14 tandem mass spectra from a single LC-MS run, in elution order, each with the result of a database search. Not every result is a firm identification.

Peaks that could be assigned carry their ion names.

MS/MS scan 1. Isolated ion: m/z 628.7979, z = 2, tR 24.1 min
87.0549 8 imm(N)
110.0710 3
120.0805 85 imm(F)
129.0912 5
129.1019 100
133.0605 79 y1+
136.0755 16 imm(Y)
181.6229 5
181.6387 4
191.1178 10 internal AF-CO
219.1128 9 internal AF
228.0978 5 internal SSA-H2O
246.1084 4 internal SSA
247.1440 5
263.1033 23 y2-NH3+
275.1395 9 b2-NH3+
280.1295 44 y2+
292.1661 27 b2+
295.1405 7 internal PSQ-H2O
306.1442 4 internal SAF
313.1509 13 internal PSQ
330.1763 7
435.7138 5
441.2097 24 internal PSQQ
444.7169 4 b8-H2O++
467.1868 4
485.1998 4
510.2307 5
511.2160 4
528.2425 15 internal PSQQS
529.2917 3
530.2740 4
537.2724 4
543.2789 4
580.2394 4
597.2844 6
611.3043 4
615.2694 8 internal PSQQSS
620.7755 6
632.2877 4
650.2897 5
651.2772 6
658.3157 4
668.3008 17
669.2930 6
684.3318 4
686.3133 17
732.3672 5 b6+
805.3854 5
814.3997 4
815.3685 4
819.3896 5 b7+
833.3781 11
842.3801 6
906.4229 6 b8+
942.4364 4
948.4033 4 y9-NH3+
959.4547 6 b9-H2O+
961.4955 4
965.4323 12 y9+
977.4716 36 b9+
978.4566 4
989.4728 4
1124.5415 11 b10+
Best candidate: YKPSQQSSAFN
Certainty: 0.99
Modifications: none | Precursor mass error: -1.6 ppm | Share of listed intensity explained: 62% | Bond coverage: 6 of 10 | Observed mass: 1255.581 Da | Specificity: one end was not made by the enzyme

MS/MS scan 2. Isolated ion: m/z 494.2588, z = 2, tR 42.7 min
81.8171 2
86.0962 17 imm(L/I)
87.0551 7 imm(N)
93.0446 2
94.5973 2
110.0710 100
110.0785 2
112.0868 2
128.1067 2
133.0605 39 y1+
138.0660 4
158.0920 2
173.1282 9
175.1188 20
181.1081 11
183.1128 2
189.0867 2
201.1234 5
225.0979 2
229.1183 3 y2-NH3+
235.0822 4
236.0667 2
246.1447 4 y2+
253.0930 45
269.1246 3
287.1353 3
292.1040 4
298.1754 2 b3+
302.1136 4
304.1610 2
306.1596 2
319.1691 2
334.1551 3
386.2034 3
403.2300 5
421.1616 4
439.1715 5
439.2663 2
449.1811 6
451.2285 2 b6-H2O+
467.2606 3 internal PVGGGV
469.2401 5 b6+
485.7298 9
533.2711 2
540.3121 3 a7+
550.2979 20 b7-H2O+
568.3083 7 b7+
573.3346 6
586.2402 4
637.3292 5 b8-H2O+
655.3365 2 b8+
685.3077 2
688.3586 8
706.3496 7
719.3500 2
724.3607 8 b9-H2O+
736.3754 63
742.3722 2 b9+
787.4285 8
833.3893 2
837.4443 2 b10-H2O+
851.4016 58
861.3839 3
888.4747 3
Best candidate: TPVGGGVSSLN
Certainty: 0.98
Modifications: none | Precursor mass error: -0.2 ppm | Share of listed intensity explained: 23% | Bond coverage: 6 of 10 | Observed mass: 986.503 Da | Specificity: one end was not made by the enzyme

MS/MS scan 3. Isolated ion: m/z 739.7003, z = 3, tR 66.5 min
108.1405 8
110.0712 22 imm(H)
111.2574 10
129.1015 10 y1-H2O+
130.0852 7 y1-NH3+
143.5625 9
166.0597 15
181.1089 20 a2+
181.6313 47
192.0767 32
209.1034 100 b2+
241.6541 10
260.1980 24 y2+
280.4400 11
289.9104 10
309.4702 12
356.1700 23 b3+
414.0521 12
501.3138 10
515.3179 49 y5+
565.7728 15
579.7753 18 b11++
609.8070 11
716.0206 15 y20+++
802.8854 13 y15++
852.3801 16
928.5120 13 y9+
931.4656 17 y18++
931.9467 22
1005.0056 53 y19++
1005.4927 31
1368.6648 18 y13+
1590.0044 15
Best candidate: AHFSGLHVN(+0.98)GHMNGLEPSALK
Certainty: 0.85
Next best: none of these - 0.15
Modifications: deamidation on N9 | Precursor mass error: -0.3 ppm | Share of listed intensity explained: 58% | Bond coverage: 9 of 20 | Observed mass: 2216.079 Da

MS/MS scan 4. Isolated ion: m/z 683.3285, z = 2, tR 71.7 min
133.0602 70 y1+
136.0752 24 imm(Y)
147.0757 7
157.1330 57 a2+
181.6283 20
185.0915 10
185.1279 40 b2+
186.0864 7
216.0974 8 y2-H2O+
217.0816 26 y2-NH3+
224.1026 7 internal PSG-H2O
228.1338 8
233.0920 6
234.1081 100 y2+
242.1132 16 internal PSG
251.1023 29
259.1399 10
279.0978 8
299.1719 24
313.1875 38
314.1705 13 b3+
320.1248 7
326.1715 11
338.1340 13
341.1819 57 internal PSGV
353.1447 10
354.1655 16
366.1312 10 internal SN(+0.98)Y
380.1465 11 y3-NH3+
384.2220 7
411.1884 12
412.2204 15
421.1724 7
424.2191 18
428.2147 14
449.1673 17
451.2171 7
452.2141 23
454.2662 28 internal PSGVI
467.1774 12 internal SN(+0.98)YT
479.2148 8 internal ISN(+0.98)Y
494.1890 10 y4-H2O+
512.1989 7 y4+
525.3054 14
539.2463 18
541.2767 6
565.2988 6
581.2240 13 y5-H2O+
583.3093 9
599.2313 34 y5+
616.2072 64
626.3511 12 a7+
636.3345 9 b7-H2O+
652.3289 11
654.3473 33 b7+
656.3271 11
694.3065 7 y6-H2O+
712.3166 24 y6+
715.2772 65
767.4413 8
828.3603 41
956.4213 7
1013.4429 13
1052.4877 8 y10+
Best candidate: ALEPSGVISN(+0.98)YTN
Certainty: 0.98
Modifications: deamidation on N10 | Precursor mass error: -2.6 ppm | Share of listed intensity explained: 51% | Bond coverage: 7 of 12 | Observed mass: 1364.642 Da

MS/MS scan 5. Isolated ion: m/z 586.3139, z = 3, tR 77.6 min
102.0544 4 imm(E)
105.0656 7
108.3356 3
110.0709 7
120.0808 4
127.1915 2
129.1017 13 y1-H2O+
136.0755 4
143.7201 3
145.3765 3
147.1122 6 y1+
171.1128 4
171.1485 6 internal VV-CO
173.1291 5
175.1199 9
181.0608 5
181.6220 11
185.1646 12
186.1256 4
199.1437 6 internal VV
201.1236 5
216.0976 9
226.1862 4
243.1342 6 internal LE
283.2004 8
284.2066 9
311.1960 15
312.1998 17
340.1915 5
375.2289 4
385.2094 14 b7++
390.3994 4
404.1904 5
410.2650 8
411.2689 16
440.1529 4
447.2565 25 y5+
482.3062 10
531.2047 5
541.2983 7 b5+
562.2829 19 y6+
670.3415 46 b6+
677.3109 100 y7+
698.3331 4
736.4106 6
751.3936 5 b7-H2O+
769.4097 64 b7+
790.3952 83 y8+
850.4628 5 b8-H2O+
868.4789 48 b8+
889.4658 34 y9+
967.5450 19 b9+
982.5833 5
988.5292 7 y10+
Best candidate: KDSPLEVVVLN(+0.98)DSGGVK
Certainty: 0.99
Modifications: deamidation on N11 | Precursor mass error: -3.2 ppm | Share of listed intensity explained: 70% | Bond coverage: 9 of 16 | Observed mass: 1755.920 Da

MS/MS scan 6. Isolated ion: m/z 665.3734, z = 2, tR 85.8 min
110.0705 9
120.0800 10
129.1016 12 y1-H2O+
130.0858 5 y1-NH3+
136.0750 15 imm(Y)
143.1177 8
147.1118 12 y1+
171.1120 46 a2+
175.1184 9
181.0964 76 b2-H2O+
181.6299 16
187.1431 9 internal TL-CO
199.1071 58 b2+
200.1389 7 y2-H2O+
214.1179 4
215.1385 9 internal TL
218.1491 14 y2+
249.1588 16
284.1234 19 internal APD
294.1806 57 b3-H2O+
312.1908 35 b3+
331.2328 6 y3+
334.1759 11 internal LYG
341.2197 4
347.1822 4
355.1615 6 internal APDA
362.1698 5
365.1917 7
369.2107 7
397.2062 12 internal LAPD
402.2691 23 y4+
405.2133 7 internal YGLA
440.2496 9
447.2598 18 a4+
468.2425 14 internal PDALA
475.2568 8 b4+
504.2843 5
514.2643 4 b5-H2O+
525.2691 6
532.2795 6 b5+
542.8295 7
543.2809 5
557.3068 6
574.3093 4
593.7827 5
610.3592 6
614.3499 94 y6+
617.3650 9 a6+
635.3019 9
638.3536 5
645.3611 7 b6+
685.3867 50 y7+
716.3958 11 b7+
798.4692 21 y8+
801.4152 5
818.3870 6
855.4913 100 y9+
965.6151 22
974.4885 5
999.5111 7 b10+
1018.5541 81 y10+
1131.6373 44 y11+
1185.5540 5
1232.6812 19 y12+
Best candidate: PTLYGLAPDALAK
Certainty: 0.99
Modifications: none | Precursor mass error: -1.3 ppm | Share of listed intensity explained: 82% | Bond coverage: 11 of 12 | Observed mass: 1328.732 Da | Specificity: one end was not made by the enzyme

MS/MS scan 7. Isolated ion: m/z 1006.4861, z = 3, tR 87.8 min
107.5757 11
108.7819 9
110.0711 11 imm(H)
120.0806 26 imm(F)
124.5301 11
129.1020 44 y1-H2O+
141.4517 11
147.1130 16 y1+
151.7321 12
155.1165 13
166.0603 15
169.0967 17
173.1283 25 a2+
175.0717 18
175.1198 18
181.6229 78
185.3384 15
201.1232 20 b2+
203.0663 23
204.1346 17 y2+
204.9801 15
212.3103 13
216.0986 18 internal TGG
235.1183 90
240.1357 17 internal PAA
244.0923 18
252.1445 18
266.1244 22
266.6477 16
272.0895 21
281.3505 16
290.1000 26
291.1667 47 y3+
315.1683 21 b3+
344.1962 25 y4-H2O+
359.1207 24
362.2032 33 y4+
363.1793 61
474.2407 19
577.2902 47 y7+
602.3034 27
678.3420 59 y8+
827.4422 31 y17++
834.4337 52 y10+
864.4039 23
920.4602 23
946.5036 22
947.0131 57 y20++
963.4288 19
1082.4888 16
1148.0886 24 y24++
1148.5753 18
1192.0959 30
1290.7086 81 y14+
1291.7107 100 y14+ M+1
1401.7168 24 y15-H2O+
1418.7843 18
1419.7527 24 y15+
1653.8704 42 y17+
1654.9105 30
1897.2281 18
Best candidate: LSNSSFSATDDPAAPHQ(+0.98)PFVIGVTGGTASGK
Certainty: 0.85
Next best: none of these - 0.15
Modifications: deamidation on Q17 | Precursor mass error: -1.6 ppm | Share of listed intensity explained: 50% | Bond coverage: 14 of 30 | Observed mass: 3016.436 Da

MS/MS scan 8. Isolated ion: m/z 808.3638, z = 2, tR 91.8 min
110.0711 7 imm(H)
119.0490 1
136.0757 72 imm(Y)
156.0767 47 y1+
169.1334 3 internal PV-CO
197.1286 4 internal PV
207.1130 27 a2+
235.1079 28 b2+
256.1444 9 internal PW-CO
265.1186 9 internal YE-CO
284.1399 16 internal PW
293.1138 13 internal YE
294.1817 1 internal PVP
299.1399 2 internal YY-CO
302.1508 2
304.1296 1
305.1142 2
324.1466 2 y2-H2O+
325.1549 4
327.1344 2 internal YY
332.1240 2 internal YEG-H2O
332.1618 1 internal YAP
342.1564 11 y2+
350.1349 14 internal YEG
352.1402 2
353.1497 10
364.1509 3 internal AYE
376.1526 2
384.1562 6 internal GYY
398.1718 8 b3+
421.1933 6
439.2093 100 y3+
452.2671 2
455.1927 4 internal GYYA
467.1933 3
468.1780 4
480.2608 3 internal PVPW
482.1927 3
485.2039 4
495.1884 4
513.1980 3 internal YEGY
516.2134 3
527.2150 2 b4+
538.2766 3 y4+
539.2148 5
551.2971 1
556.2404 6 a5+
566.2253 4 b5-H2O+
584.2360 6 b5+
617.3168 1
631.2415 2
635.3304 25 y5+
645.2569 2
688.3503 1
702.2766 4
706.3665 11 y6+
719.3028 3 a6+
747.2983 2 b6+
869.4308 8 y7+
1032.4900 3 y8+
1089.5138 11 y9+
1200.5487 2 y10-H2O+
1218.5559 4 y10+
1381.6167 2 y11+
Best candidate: YAYEGYYAPVPWH
Certainty: 0.99
Modifications: none | Precursor mass error: -0.8 ppm | Share of listed intensity explained: 88% | Bond coverage: 11 of 12 | Observed mass: 1614.713 Da | Specificity: one end was not made by the enzyme

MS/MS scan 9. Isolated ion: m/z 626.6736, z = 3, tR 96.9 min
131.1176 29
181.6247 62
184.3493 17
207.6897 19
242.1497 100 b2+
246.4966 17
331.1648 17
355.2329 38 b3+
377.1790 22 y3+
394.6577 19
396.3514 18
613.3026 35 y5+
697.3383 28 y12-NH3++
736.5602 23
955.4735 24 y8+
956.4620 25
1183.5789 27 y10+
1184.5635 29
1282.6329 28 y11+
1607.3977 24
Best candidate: LQLLQVDIDNLHVSRD
Certainty: 0.90
Modifications: none | Precursor mass error: -0.9 ppm | Share of listed intensity explained: 50% | Bond coverage: 7 of 15 | Observed mass: 1876.999 Da | Specificity: one end was not made by the enzyme

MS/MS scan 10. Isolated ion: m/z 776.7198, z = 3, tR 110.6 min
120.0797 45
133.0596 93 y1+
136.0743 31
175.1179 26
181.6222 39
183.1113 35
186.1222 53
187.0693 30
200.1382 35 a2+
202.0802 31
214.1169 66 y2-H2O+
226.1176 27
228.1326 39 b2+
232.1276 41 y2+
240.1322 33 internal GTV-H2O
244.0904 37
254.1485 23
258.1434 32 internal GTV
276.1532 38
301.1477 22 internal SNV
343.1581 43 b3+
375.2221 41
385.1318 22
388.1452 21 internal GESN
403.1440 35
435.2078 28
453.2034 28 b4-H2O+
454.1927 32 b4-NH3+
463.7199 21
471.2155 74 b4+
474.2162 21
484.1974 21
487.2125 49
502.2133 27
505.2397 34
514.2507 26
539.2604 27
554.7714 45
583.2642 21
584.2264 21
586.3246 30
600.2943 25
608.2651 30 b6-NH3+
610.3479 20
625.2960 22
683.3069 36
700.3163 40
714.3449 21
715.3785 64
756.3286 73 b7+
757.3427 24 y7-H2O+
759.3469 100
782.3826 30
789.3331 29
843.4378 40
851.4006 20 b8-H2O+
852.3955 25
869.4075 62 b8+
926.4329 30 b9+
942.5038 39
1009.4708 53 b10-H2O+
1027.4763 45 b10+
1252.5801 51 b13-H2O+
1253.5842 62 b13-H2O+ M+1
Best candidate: QVDQPGMIGTVGSILGESNVNVN
Certainty: 0.90
Modifications: none | Precursor mass error: -2.2 ppm | Share of listed intensity explained: 42% | Bond coverage: 9 of 22 | Observed mass: 2327.138 Da | Specificity: one end was not made by the enzyme

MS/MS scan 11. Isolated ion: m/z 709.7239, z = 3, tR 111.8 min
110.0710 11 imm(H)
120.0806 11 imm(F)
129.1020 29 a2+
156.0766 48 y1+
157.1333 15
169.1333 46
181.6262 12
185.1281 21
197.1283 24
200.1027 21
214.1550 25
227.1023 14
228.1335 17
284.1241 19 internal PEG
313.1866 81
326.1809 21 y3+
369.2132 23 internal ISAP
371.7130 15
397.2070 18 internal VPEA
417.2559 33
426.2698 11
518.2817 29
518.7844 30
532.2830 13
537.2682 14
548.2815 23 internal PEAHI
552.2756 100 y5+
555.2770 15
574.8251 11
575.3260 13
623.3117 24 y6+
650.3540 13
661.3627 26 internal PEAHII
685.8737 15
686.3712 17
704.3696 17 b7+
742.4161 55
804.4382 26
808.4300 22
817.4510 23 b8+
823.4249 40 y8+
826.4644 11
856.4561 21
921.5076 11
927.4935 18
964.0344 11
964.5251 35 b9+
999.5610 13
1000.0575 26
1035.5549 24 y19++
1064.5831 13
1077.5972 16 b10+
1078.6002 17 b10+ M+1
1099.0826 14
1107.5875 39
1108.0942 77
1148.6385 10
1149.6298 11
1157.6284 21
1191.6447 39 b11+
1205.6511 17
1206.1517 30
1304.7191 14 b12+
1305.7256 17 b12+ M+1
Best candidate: GVPEAHIIFLNLISAPEGIH
Certainty: 0.99
Modifications: none | Precursor mass error: -1.2 ppm | Share of listed intensity explained: 38% | Bond coverage: 11 of 19 | Observed mass: 2126.150 Da | Specificity: one end was not made by the enzyme

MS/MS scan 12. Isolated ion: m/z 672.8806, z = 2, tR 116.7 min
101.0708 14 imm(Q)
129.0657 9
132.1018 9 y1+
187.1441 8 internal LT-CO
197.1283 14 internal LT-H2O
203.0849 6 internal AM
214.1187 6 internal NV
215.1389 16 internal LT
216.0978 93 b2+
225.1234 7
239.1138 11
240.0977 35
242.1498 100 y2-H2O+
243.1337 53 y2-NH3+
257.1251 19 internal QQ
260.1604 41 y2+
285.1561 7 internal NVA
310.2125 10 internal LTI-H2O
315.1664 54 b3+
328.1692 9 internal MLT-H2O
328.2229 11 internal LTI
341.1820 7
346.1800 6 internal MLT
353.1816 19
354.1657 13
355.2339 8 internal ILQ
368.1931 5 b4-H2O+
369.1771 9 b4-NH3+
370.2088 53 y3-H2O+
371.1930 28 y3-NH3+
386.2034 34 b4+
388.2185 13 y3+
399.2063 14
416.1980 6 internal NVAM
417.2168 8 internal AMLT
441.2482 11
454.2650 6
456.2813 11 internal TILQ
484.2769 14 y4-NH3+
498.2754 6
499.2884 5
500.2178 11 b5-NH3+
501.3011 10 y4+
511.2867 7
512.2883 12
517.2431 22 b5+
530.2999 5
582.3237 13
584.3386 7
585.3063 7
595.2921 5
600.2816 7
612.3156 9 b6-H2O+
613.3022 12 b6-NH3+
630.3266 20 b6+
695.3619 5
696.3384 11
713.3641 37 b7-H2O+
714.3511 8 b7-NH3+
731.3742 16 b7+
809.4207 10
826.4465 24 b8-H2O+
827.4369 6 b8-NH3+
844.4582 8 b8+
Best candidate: TNVAMLTILQQL
Certainty: 0.99
Modifications: none | Precursor mass error: -1.2 ppm | Share of listed intensity explained: 78% | Bond coverage: 10 of 11 | Observed mass: 1343.747 Da | Specificity: one end was not made by the enzyme

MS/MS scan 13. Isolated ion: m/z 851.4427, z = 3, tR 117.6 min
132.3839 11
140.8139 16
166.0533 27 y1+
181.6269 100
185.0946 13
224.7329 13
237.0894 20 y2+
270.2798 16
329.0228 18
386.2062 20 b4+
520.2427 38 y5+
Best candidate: QSAVIPLLDLAQQQNGGWLPVSAM(+15.99)
Certainty: 0.60
Next best: none of these - 0.40
Observed mass: 2551.306 Da

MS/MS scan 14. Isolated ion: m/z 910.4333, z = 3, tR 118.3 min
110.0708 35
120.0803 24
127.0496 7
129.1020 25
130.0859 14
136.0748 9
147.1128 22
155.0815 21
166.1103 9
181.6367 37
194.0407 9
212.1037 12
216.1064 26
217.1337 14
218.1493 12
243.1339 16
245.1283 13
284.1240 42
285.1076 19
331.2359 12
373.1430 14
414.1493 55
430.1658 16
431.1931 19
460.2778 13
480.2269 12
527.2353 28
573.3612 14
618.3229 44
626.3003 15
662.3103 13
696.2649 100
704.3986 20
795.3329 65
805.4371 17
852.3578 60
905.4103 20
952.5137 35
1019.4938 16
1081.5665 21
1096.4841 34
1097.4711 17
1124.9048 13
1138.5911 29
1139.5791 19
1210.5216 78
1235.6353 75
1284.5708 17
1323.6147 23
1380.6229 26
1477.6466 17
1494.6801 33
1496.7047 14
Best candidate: unassigned
Observed mass: 2728.278 Da

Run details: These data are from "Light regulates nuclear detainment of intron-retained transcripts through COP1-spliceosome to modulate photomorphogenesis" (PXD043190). The origin of the sample is Arabidopsis thaliana. Protease: trypsin. Run on Orbitrap Fusion, fragmented with HCD.